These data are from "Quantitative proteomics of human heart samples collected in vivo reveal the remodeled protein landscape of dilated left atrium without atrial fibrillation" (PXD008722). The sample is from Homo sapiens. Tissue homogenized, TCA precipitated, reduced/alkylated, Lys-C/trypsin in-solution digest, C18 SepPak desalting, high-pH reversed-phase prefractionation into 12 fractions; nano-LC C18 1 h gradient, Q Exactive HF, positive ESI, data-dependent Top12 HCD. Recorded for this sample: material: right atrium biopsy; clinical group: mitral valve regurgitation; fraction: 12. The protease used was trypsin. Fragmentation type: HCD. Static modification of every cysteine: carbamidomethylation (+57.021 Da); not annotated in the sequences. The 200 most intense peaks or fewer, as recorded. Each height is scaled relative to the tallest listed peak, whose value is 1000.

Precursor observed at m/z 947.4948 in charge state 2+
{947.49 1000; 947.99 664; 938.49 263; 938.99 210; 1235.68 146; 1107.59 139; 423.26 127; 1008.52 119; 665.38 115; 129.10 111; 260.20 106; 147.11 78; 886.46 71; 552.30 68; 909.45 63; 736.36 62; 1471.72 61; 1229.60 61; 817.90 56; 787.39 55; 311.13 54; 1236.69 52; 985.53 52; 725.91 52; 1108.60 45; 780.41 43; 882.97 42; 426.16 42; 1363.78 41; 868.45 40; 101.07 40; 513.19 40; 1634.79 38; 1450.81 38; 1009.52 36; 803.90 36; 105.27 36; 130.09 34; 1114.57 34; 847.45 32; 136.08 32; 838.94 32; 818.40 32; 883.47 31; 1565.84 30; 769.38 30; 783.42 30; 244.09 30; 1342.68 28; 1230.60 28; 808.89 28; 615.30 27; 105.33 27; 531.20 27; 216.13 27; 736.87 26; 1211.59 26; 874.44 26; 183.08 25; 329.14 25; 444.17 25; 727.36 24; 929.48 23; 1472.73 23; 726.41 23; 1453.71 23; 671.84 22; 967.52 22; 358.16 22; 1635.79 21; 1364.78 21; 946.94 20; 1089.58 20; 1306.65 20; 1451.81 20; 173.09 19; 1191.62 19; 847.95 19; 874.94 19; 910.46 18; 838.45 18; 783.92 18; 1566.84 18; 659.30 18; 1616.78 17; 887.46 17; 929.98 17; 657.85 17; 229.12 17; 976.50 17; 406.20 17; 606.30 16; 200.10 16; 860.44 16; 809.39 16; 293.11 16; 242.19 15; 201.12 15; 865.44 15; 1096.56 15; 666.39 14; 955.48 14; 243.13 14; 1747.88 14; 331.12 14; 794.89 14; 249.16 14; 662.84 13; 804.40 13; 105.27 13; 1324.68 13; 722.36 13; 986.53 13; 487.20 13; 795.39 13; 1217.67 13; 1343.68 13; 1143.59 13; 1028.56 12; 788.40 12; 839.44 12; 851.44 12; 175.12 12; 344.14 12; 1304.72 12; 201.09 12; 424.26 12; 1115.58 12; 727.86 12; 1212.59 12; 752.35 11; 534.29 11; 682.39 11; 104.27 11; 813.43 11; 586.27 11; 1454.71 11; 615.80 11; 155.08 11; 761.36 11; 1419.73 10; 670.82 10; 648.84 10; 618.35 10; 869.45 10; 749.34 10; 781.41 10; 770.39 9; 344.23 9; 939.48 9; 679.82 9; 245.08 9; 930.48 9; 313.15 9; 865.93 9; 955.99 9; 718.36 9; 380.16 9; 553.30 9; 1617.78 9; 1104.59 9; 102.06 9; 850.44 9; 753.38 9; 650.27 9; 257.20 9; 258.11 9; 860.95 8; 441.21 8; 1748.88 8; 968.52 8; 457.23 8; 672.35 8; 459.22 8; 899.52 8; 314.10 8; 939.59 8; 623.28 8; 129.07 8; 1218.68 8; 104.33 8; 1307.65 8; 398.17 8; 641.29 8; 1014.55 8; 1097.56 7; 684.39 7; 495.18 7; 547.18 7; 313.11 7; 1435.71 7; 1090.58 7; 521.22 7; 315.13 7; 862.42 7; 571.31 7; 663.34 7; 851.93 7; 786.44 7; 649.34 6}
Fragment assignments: imm(Q) 101.07; a1 102.06; y1-H2O 129.10; y1-NH3 130.09; imm(Y) 136.08; y1 147.11; a2 173.09; b2-H2O 183.08; int(AQ) 200.10; b2 201.09; int(VE-CO) 201.12; int(SK) 216.13; int(VE) 229.12; y2-H2O 242.19; int(IE) 243.13; int(QD) 244.09; int(ED) 245.08; int(KK) 257.20; y2 260.20; int(EY) 293.11; b3-H2O 311.13; int(QDS-H2O) 313.11; int(AQD) 315.13; b3 329.14; int(QDS) 331.12; int(VED) 344.14; int(SKK) 344.23; int(EDI) 358.16; int(IEY) 406.20; y3 423.26; y3 isotope 424.26; b4-H2O 426.16; b4 444.17; int(VEDI) 457.23; int(QDSK) 459.22; int(EDIE) 487.20; b5-H2O 513.19; int(DIEY) 521.22; b5 531.20; y4-H2O 534.29; y4 552.30; y4 isotope 553.30; b11-H2O 2+ 606.30; b11 2+ 615.30; b11 2+ isotope 615.80; y10 2+ 618.35; b6-H2O 641.29; b6 659.30; b12-H2O 2+ 662.84; b12-H2O 2+ isotope 663.34; y5 665.38; y5 isotope 666.39; b12 2+ 671.84; b12 2+ isotope 672.35; y11 2+ 682.39; y12 2+ 725.91; y12 2+ isotope 726.41; b13-H2O 2+ 727.36; b13-H2O 2+ isotope 727.86; b13 2+ 736.36; b13 2+ isotope 736.87; b7-H2O 769.38; y6 780.41; y6 isotope 781.41; y13 2+ 783.42; y13 2+ isotope 783.92; b7 787.39; b7 isotope 788.40; b14-H2O 2+ 808.89; b14-H2O 2+ isotope 809.39; b14 2+ 817.90; b14 2+ isotope 818.40; y14-H2O 2+ 838.45; y14-NH3 2+ 838.94; y14-NH3 2+ isotope 839.44; y14 2+ 847.45; y14 2+ isotope 847.95; b15-H2O 2+ 865.44; b15-H2O 2+ isotope 865.93; b8-H2O 868.45; b8-H2O isotope 869.45; b15 2+ 874.44; b15 2+ isotope 874.94; y15 2+ 882.97; y15 2+ isotope 883.47; b8 886.46; b8 isotope 887.46; y7 909.45; y7 isotope 910.46; p-H2O 2+ 938.49; p-H2O 2+ isotope 938.99; p-H2O 2+ 2nd isotope 939.48; p 2+ 947.49; p 2+ isotope 947.99; b9-H2O 967.52; b9-H2O isotope 968.52; b9 985.53; b9 isotope 986.53; y8 1008.52; y8 isotope 1009.52; y9-H2O 1089.58; y9-H2O isotope 1090.58; b10-H2O 1096.56; b10-H2O isotope 1097.56; y9 1107.59; y9 isotope 1108.60; b10 1114.57; b10 isotope 1115.58; b11-H2O 1211.59; b11-H2O isotope 1212.59; y10-H2O 1217.67; y10-H2O isotope 1218.68; b11 1229.60; b11 isotope 1230.60; y10 1235.68; y10 isotope 1236.69; b12-H2O 1324.68; b12 1342.68; b12 isotope 1343.68; y11 1363.78; y11 isotope 1364.78; y12 1450.81; y12 isotope 1451.81; b13-H2O 1453.71; b13-H2O isotope 1454.71; b13 1471.72; b13 isotope 1472.73; y13 1565.84; y13 isotope 1566.84; b14-H2O 1616.78; b14-H2O isotope 1617.78; b14 1634.79; b14 isotope 1635.79; b15 1747.88; b15 isotope 1748.88
Top hit: EAQDSKKVVEDIEYLK
How sure: 99%
Modified residues: none
Formula: C83H136N20O30
Monoisotopic mass: 1892.9731 Da
Error: +1.0 ppm
Matched intensity: 89%
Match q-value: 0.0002
From protein: NADH dehydrogenase [ubiquinone] 1 alpha subcomplex subunit 10, mitochondrial (NDUFA10, O95299)
Protein positions: 262-277
Protein's organism: Homo sapiens